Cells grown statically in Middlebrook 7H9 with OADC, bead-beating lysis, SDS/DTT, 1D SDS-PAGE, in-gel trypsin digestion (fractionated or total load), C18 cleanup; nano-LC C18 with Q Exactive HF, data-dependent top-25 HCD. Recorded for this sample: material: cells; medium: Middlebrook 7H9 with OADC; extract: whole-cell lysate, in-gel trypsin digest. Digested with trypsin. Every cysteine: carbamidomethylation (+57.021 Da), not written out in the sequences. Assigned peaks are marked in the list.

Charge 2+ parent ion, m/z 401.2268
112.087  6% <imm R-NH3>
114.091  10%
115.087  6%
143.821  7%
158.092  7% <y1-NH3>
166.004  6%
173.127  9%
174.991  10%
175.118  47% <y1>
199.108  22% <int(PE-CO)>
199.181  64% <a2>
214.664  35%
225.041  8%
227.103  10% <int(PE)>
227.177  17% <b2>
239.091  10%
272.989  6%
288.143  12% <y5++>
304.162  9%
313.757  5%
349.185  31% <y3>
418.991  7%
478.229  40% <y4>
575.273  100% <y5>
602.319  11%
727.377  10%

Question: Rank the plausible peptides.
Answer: {"LLPESSR": "98%"}

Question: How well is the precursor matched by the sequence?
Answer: m/z calculated: 401.2269. Resulting error: -0.2 ppm.

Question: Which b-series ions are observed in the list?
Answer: b2.